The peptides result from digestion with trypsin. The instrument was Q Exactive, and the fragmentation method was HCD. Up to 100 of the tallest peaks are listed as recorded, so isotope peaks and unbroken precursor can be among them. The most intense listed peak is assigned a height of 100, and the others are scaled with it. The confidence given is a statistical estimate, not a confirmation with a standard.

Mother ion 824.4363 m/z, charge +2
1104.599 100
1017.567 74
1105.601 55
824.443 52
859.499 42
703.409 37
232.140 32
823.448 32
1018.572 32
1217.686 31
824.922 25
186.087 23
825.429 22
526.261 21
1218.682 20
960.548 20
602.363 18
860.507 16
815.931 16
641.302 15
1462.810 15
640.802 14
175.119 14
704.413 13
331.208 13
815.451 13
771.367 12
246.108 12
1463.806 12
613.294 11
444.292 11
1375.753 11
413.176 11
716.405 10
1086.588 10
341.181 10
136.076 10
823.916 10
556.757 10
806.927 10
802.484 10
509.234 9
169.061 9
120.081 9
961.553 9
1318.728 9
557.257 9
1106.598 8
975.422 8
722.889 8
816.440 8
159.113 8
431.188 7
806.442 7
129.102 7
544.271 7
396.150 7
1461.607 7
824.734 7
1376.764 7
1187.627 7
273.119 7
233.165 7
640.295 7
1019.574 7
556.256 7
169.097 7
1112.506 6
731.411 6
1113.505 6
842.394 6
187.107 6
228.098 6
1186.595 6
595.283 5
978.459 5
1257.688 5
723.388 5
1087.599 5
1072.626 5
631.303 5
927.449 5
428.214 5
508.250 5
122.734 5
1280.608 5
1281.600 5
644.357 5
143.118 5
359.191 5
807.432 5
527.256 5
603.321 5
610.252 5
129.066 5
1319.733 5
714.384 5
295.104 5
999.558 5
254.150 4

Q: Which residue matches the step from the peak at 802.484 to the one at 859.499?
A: The observed gap, 57.015, agrees with the residue mass of glycine (G), 57.021.

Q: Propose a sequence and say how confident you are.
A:
* GQSGTLSGTGVTGTLVGR (99%)

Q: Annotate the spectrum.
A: {"169.061": "b2-NH3", "175.119": "y1", "186.087": "b2", "228.098": "internal SGT-H2O", "232.140": "y2", "246.108": "internal SGT", "273.119": "b3", "331.208": "y3", "359.191": "internal SGTL", "413.176": "b5-H2O", "431.188": "b5", "444.292": "y4", "526.261": "b6-H2O", "544.271": "b6", "602.363": "y6", "613.294": "b7-H2O", "631.303": "b7", "703.409": "y7", "704.413": "y7 M+1", "722.889": "y16-H2O^2+", "723.388": "y16-H2O^2+ M+1", "771.367": "b9-H2O", "802.484": "y8", "859.499": "y9", "860.507": "y9 M+1", "927.449": "b11-H2O", "960.548": "y10", "961.553": "y10 M+1", "999.558": "y11-H2O", "1017.567": "y11", "1018.572": "y11 M+1", "1019.574": "y11 M+2", "1086.588": "y12-H2O", "1087.599": "y12-H2O M+1", "1104.599": "y12", "1105.601": "y12 M+1", "1106.598": "y12 M+2", "1217.686": "y13", "1218.682": "y13 M+1", "1318.728": "y14", "1319.733": "y14 M+1", "1375.753": "y15", "1376.764": "y15 M+1"}

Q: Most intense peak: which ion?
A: Peak at m/z 1104.599, assigned y12: the last 12 residues (SGTGVTGTLVGR), charge 1+.

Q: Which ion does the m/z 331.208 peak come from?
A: mz=331.208; ion=y3; description=the last 3 residues (VGR), charge 1+

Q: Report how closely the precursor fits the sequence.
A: The calculated m/z comes out at 824.4367, for an error of -0.4 ppm.